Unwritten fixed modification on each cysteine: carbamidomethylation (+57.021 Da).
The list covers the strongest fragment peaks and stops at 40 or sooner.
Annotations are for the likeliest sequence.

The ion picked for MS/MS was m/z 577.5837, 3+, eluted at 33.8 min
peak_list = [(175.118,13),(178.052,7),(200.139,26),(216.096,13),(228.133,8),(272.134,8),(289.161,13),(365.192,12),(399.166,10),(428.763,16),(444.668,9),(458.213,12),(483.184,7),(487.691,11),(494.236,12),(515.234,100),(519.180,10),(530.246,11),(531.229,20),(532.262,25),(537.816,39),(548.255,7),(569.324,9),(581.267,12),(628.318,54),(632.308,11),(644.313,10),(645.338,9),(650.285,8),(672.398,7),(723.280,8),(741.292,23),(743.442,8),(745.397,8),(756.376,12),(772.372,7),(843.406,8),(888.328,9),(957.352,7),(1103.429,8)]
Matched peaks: nothing assigned
Likeliest peptide: no reliable match
Neutral mass: 1729.729 Da

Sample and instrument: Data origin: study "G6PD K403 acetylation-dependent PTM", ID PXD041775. Organism of origin: Homo sapiens. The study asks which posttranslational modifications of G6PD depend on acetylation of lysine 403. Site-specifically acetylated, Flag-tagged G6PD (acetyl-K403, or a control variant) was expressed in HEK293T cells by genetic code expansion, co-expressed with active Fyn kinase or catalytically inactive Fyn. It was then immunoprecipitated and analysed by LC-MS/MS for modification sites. Sample conditions: strain: HEK293T; material: immunoprecipitated Flag-tagged G6PD (gel band); extract: anti-Flag immunoprecipitation, in-gel tryptic digest. For digestion, trypsin was used. Acquisition details: instrument Q Exactive, fragmentation HCD.